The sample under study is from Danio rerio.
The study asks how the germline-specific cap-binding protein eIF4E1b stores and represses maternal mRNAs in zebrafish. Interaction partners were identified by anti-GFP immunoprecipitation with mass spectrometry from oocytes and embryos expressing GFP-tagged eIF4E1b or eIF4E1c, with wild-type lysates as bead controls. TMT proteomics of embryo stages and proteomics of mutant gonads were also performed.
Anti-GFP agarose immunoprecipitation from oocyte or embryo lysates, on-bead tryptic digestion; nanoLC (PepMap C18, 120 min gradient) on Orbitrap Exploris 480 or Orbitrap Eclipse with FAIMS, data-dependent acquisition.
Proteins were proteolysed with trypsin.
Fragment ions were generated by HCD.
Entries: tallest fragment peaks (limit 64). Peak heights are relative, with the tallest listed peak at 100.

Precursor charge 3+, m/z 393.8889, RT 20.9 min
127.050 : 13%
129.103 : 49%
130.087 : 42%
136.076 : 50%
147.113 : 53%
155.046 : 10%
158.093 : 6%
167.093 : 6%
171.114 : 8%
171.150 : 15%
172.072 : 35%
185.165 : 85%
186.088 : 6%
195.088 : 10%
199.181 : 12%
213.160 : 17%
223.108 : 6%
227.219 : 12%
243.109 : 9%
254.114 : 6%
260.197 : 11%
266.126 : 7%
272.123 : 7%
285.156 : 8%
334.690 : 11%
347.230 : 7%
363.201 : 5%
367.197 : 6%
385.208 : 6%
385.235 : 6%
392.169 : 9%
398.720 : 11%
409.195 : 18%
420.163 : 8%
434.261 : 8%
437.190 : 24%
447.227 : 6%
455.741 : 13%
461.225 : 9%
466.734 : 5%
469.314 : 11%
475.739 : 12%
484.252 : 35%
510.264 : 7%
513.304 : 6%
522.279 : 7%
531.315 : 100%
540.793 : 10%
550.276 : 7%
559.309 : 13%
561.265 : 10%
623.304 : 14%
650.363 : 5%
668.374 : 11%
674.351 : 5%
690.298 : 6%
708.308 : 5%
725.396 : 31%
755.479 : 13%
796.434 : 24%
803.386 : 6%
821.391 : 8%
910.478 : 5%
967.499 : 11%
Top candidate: VLGNAGHPSSLK
Estimated confidence: near certain
Modifications: none | Precursor error: +3.5 ppm | Matched intensity: 69% | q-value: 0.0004 | Source protein: Vitellogenin 2 (vtg2, Q1MTC4) | Location: 483-494 | Observed mass: 1178.645 Da | Order not shown by the fragments: none
Ions assigned:
y1-H2O	129.103
y1-NH3	130.087
y1	147.113
int. NA-CO	158.093
int. GH-CO	167.093
int. LG	171.114
int. GN	172.072
a2	185.165
int. NA	186.088
int. GH	195.088
b2	213.160
int. GNA	243.109
int. PSS-H2O	254.114
y2	260.197
int. AGH	266.126
int. PSS	272.123
int. LGN	285.156
y6^2	334.690
y3	347.230
y7^2	363.201
b4-NH3	367.197
int. PSSL	385.208
y8^2	398.720
y4	434.261
y9-NH3^2	447.227
y9^2	455.741
y10-NH3^2	475.739
y10^2	484.252
y5-H2O	513.304
y5	531.315
y11^2	540.793
y6-H2O	650.363
y6	668.374
y7	725.396
y8	796.434
y9	910.478
y10	967.499